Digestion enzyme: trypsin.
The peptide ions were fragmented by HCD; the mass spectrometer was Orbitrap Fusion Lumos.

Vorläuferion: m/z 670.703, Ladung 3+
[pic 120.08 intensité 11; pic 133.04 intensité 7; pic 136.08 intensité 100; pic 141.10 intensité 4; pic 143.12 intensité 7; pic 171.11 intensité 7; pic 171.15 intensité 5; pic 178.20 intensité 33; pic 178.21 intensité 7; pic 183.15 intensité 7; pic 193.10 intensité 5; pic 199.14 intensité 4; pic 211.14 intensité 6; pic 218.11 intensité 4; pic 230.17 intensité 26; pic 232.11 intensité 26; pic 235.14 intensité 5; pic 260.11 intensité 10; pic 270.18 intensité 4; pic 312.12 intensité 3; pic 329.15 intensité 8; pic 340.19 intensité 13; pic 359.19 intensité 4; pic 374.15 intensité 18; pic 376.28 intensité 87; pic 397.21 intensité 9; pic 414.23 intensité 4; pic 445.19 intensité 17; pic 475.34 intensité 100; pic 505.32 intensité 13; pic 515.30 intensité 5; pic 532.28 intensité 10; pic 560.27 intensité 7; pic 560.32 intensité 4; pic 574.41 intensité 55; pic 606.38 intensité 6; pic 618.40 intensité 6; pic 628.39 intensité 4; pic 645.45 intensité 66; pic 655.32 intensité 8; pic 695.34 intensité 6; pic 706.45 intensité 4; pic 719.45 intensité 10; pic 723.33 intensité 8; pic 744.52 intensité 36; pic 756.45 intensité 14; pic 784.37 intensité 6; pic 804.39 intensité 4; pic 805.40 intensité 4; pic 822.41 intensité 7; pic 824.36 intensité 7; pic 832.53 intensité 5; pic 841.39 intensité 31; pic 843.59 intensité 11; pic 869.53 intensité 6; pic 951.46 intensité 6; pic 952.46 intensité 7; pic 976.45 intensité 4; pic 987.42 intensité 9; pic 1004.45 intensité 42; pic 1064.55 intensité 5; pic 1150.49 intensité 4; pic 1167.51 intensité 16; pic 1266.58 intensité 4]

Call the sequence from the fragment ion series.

Precursor at m/z 670.703 and 3+, hence neutral mass 2009.087 Da.

y ions read from the C-terminal end; the starting point is water plus a proton (19.018):
y1 376.28: +357.26 = K(+229.16)
y2 475.34: +99.06 = V
y3 574.41: +99.07 = V
y4 645.45: +71.04 = A
y5 744.52: +99.07 = V
y6 843.59: +99.07 = V
Last y ion to MH+: 1166.50 = residues not identified by this step

The b ladder begins at 1.007 (a proton) and is read from the N-terminus:
b2 260.11: +259.10 = possibly C(+57.02) + V, or M + Q (order not shown)
b3 374.15: +114.04 = N
b4 445.19: +71.04 = A
b6 655.32: +210.13 = possibly L/I + P (order not shown)
b7 784.37: +129.05 = E
b8 841.39: +57.02 = G
b9 1004.45: +163.06 = Y
b10 1167.51: +163.06 = Y
b11 1266.58: +99.07 = V

These steps get as far as <gap 259.10>NA<gap 210.13>EGYYVVAVVK[TMT6plex], leaving the gaps open.

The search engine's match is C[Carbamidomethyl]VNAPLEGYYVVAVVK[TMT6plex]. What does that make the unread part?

- C[Carbamidomethyl]V: calculated 259.099, observed 259.10
- PL: calculated 210.137, observed 210.13
Whole peptide: calculated 2009.086 Da, measured 2009.087.

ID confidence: secure
Peak labels: 133.04: a1, 136.08: imm. Y, 143.12: internal VA-CO, 171.11: internal VA, 171.15: internal VV-CO, 183.15: internal PL-CO, 199.14: internal VV, 211.14: internal PL, 230.17: tag ion, 232.11: a2, 260.11: b2, 270.18: internal VVA, 340.19: internal PLE, 374.15: b3, 376.28: y1, 397.21: internal PLEG, 445.19: b4, 475.34: y2, 560.27: internal PLEGY, 574.41: y3, 645.45: y4, 655.32: b6, 723.33: internal PLEGYY, 744.52: y5, 784.37: b7, 824.36: b8-NH3, 841.39: b8, 843.59: y6, 976.45: a9, 987.42: b9-NH3, 1004.45: b9, 1150.49: b10-NH3, 1167.51: b10, 1266.58: b11